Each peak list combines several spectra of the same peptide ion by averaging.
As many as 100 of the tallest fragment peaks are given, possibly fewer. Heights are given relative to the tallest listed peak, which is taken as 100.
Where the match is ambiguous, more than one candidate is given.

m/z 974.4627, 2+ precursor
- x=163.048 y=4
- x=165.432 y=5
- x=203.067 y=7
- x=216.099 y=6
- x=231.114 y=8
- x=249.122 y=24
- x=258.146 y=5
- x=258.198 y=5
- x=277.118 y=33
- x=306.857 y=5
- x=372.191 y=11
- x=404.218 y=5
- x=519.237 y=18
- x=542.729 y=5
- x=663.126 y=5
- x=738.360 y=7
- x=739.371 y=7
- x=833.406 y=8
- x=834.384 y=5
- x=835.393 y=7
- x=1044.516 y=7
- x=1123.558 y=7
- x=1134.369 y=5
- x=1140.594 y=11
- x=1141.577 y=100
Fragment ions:
1141.58: y10+
277.12: b2+
249.12: a2+
519.24: y4+
372.19: b3-H2O+
1123.56: y10-H2O+
203.07: internal DS
1044.52: y9+
216.10: internal SQ
834.38: y7+
404.22: y3+
258.15: y2-H2O+
Candidate: EFIDSSQPPLSEVN[Deamidated]QEK [0.90]
PTMs: deamidation on N14
Molecular formula: C84H130N20O33
Calculated mass: 1946.9109 Da
Matched intensity: 73%
Cleavages seen: 6 of 16
Protein match: Uncharacterized sulfatase YdeN (ydeN, P77318)
Location: 532-548
Species: Escherichia coli
Stretches of unproven order: E1-F2, I3-Q7, P9-L10, S11-V13, Q15-K17

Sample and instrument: This sample is of Escherichia coli origin. Peptide fragmentation: HCD.